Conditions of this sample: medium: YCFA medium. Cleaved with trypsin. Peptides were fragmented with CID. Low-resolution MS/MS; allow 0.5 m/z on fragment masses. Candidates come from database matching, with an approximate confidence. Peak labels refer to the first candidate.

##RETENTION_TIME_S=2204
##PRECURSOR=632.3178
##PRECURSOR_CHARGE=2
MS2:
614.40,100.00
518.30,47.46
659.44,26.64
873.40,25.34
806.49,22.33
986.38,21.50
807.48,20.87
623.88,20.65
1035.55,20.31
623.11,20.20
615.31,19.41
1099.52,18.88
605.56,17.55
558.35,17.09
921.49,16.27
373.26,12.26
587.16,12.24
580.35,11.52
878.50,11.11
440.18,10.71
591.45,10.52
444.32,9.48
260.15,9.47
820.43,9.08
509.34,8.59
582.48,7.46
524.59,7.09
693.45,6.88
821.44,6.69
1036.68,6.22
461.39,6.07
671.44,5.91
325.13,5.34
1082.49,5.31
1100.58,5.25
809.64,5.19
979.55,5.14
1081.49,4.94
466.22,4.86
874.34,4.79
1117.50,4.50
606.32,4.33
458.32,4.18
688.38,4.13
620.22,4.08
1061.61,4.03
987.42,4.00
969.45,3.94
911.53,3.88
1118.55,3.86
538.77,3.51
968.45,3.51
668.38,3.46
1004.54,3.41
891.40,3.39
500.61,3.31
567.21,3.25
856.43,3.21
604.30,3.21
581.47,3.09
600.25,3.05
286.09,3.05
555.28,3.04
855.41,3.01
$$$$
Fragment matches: 260.15 is y2 +LK; 373.26 is y3 +L; 444.32 is y4 +A; 558.35 is y5 +N; 659.44 is y6 +T; 806.49 is y7 +M(+15.99); 921.49 is y8 +D; 461.39 is y8 2+; 1035.55 is y9 +N; 518.30 is y9 2+; 458.32 is b4; 820.43 is b7 +M(+15.99)TN; 891.40 is b8 +A; 1004.54 is b9 +L; 1117.50 is b10 +L; 509.34 is y9-H2O 2+; 325.13 is b3-H2O; 440.18 is b4-H2O; 587.16 is b5-H2O; 688.38 is b6-H2O; 873.40 is b8-H2O; 986.38 is b9-H2O; 1099.52 is b10-H2O; 1036.68 is y9 isotope; 1118.55 is b10 isotope
First choice: EVNDM(+15.99)TNALLK
Match confidence: 0.99
Other contenders: none in contention
Mods: oxidation on M5
Chemical formula: C52H90N14O20S
Precursor error: +2.7 ppm
Intensity explained: 47%
Species: Butyrivibrio fibrisolvens
Precursor neutral mass: 1262.621 Da
Order not shown by the fragments: E1-V2